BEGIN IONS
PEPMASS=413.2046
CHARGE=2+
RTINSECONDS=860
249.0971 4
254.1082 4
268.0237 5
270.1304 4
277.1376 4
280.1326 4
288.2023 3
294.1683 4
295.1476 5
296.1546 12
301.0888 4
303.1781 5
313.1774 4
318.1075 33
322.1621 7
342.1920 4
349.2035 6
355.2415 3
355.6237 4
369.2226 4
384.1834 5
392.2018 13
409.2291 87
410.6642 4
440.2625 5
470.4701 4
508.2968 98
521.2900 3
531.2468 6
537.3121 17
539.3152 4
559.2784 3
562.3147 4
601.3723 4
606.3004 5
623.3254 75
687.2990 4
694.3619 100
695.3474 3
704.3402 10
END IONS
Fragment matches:
  409.2291 y3 +PHR
  508.2968 y4 +V
  623.3254 y5 +D
  694.3619 y6 +A
  318.1075 b3 +MAD
  294.1683 y2-H2O
  295.1476 y2-NH3
  392.2018 y3-NH3
  606.3004 y5-NH3
Top candidate: MADVPHR (98%)
Monoisotopic mass: 824.3963 Da
Precursor mass error: -2.0 ppm
Share of listed intensity explained: 73%
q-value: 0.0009
Protein: DNA polymerase III, delta' subunit (CCNA_01899, A0A0H3C919)
Residues: 197-203
Taxon: Caulobacter vibrioides

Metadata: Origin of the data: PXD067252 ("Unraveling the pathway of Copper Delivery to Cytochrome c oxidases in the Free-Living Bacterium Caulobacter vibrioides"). The sample comes from Caulobacter vibrioides NA1000. Experimental condition: strain: NA1000; material: whole cells. Enzymatic digestion was performed using trypsin. Mass spectrometer: timsTOF Pro.